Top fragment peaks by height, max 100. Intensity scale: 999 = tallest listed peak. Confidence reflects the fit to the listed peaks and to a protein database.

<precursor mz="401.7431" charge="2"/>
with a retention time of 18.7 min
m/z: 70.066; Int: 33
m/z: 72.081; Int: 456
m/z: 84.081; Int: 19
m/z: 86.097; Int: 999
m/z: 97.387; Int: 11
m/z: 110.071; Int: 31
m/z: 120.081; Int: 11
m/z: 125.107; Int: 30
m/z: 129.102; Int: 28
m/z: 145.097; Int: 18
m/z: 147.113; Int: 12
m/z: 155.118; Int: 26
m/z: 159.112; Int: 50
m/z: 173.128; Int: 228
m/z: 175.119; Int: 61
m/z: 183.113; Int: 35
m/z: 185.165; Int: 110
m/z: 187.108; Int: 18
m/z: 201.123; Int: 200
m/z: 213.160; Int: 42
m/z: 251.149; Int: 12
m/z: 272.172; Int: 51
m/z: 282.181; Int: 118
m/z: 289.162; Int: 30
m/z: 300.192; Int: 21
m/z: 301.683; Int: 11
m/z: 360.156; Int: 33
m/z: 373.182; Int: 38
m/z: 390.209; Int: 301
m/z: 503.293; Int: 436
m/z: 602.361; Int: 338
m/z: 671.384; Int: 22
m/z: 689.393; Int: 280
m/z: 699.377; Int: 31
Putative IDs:
  LSVITNR, probability 0.99
PTMs: none
Theoretical neutral mass: 801.4709 Da
Explained intensity: 92%
Bond coverage: 6 of 6
Ions assigned: 72.081 imm(V), 86.097 imm(L/I), 159.112 int(SV-CO), 173.128 a2, 175.119 y1, 183.113 b2-H2O, 185.165 int(VI-CO), 187.108 int(SV), 201.123 b2, 213.160 int(VI), 282.181 b3-H2O, 289.162 y2, 300.192 b3, 301.683 y5^2, 373.182 y3-NH3, 390.209 y3, 503.293 y4, 602.361 y5, 671.384 y6-H2O, 689.393 y6

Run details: Origin (species): Nezara viridula. Sample details: material: salivary glands; sex and stage: mature female; extract: soluble protein extract, trypsin digest. The sample was digested using trypsin. Acquisition instrument: Q Exactive Plus.